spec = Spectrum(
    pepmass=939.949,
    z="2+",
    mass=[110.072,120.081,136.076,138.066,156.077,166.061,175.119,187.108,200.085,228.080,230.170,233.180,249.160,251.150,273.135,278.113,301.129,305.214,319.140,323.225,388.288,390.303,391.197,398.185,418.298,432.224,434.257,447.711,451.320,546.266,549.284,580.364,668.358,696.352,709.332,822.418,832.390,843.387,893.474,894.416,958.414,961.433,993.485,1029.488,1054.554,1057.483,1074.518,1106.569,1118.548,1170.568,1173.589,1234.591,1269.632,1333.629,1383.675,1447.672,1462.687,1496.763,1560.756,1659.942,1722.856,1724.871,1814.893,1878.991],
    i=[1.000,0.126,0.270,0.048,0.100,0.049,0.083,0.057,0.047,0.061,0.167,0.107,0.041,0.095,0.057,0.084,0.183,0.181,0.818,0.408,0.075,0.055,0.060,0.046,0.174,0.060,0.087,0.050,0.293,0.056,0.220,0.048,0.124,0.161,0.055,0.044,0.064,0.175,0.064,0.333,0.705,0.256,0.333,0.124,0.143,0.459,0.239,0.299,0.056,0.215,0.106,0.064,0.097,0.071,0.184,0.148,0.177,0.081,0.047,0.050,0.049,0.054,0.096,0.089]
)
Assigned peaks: 319.140 [y2], 432.224 [y3], 546.266 [y4], 709.332 [y5], 822.418 [y6], 434.257 [b1], 549.284 [b2], 696.352 [b3], 843.387 [b4], 958.414 [b5], 1057.483 [b6], 1170.568 [b7], 1333.629 [b8], 1447.672 [b9], 1560.756 [b10], 301.129 [y2-H2O], 894.416 [b5-CH4SO], 993.485 [b6-CH4SO], 1106.569 [b7-CH4SO], 1269.632 [b8-CH4SO], 1383.675 [b9-CH4SO], 1496.763 [b10-CH4SO], 668.358 [a3], 1029.488 [a6], 251.150 [int(IH)], 278.113 [int(YN)], 391.197 [int(LYN)], 110.072 [imm. H], 120.081 [imm. F], 136.076 [imm. Y], 305.214 [whole tag]
Suggested sequence: [TMTpro]-EDFM[Oxidation]DVLYNIHY (99%)
PTMs: a TMTpro tag on the N-terminus and oxidation on M4 | Source protein: Laminin subunit alpha-2 (LAMA2, A0A9F5ICV6) | Protein positions: 786-797 | Cleavage: one end was not made by the enzyme

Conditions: Sample origin: Python bivittatus. Sample details: material: heart ventricle tissue; mixed: pooled feeding timepoints (TMT multiplex). The digest was prepared with trypsin. Acquisition was done on Q Exactive HF-X. Peaks come from MaxQuant's processed lists, in which most multiply charged fragments are given as 1+.